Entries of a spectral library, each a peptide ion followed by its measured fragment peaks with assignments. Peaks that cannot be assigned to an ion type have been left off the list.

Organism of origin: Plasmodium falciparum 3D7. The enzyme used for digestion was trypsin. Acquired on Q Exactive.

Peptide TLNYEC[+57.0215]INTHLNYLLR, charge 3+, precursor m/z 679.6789
133.043 30 imm C(cam)
136.076 260 imm Y
175.119 116 y1
187.144 999 a2
215.139 225 b2
250.119 164 internal NY-CO
272.070 26 internal EC[+57.0215]-H2O
278.115 92 internal NY
288.204 38 y2
290.083 27 internal EC[+57.0215]
329.182 34 b3
401.289 62 y3
407.156 67 internal NYE
464.770 28 y7^2
563.809 31 y9-NH3^2
572.320 31 y9^2
700.359 30 y11-NH3^2
764.887 25 y12-NH3^2
791.477 226 y6
846.420 34 y13-NH3^2
928.543 136 y7
1029.578 112 y8
1143.632 234 y9
1416.747 385 y11
1527.763 102 y12-H2O
1545.776 221 y12
1708.856 235 y13
1822.890 441 y14
Assignment confidence: almost certain, 99%